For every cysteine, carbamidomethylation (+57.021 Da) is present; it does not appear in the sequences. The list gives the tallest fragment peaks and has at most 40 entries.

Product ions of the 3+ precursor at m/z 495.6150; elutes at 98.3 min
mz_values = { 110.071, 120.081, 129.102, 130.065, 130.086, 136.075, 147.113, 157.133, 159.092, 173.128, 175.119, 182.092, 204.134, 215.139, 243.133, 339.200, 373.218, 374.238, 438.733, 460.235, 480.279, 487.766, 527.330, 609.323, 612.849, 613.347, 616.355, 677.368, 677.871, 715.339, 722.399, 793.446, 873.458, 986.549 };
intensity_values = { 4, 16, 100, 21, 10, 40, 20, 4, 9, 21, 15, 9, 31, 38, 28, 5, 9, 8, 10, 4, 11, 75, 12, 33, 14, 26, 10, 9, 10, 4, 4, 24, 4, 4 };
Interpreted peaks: 147.113 y1 +K, 204.134 y2 +G, 374.238 y4 +AV, 873.458 y8, 986.549 y9 +I, 243.133 b2 +IE, 129.102 y1-H2O, 130.086 y1-NH3, 612.849 y11-H2O 2+, 613.347 y11-NH3 2+, 677.368 y12-H2O 2+, 215.139 a2, 677.871 y12-H2O 2+ M+1
Proposed peptides:
1) IEQKIEQLEAVGK - 99%
Modified residues: none | Molecular formula: C65H113N17O22 | Calculated mass: 1483.8246 Da | Bond coverage: 6 of 12 | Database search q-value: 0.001 | Source protein: Glycosyl transferase (PP_1786, Q88LZ0) | Taxon: Pseudomonas putida | Observed mass: 1483.823 Da

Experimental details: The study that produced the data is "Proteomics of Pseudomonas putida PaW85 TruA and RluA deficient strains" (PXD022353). Organism of origin: Pseudomonas putida KT2440. Digestion: trypsin. Which instrument? LTQ Orbitrap XL.